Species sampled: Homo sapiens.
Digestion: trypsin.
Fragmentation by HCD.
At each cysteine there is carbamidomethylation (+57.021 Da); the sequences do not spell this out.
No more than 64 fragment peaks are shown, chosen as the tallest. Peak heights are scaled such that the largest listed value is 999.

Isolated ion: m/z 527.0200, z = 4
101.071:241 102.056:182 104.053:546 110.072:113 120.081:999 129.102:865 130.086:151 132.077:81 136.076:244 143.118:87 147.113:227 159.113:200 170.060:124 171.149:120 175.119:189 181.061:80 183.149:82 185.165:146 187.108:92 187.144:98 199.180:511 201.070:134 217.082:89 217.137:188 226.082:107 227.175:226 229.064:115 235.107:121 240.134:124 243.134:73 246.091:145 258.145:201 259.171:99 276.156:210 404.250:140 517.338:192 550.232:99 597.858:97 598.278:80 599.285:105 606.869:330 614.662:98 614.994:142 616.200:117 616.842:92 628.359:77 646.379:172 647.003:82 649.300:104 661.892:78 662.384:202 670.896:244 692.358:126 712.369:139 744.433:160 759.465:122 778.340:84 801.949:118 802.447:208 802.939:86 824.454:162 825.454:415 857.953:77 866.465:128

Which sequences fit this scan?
{"MNQEDFQSRPILELKEK": "90%"}

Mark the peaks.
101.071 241 imm Q
102.056 182 imm E
104.053 546 imm M
110.072 113 ?
120.081 999 imm F
129.102 865 y1-H2O
130.086 151 y1-NH3
132.077 81 ?
136.076 244 ?
143.118 87 ?
147.113 227 y1
159.113 200 ?
170.060 124 ?
171.149 120 ?
175.119 189 ?
181.061 80 ?
183.149 82 ?
185.165 146 ?
187.108 92 ?
187.144 98 ?
199.180 511 IL-CO internal
201.070 134 ?
217.082 89 ?
217.137 188 ?
226.082 107 ?
227.175 226 IL internal
229.064 115 b2-NH3
235.107 121 ?
240.134 124 ?
243.134 73 LE internal
246.091 145 b2
258.145 201 y2-H2O
259.171 99 y4++
276.156 210 y2
404.250 140 y3
517.338 192 y4
550.232 99 ?
597.858 97 y10-H2O++
598.278 80 ?
599.285 105 ?
606.869 330 y10++
614.662 98 ?
614.994 142 ?
616.200 117 ?
616.842 92 ?
628.359 77 y5-H2O
646.379 172 y5
647.003 82 ?
649.300 104 ?
661.892 78 y11-H2O++
662.384 202 y11-NH3++
670.896 244 y11++
692.358 126 ?
712.369 139 ?
744.433 160 y12++
759.465 122 y6
778.340 84 ?
801.949 118 y13++
802.447 208 y13++ M+1
802.939 86 ?
824.454 162 ?
825.454 415 ?
857.953 77 y14-NH3++
866.465 128 y14++